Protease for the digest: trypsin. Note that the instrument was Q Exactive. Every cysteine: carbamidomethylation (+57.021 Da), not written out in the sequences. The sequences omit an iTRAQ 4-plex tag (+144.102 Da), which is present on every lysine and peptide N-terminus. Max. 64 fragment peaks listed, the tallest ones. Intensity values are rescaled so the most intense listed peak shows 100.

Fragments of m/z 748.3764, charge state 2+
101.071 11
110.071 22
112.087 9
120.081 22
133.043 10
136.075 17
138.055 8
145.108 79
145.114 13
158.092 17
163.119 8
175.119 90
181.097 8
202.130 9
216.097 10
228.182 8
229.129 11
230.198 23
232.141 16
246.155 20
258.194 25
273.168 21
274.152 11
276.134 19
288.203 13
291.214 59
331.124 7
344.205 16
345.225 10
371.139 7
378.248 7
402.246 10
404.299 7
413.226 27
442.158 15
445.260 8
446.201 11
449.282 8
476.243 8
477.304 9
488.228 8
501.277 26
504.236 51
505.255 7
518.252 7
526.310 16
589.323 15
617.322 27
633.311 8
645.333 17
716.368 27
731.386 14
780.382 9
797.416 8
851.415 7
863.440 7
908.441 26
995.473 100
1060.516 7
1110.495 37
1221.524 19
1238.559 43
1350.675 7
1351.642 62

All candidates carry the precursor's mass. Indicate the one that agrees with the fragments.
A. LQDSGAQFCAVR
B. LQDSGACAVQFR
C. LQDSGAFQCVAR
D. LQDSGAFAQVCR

Best fit: C
Matched b and y ions stand at 13 for A, 11 for B, 16 for C and 13 for D.

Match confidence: almost certain
Fragment assignments:
  175.119 y1+
  246.155 y2+
  345.225 y3+
  505.255 y4+
  633.311 y5+
  780.382 y6+
  851.415 y7+
  908.441 y8+
  995.473 y9+
  1110.495 y10+
  1238.559 y11+
  258.194 b1+
  501.277 b3+
  645.333 b5+
  716.368 b6+
  863.440 b7+
  158.092 y1-NH3+
  229.129 y2-NH3+
  488.228 y4-NH3+
  1221.524 y11-NH3+
  230.198 a1+
  216.097 SGA internal
  276.134 FQ internal
  331.124 QDS internal
  101.071 immonium Q
  112.087 immonium R-NH3
  120.081 immonium F
  133.043 immonium C(cam)
  145.108 tag ion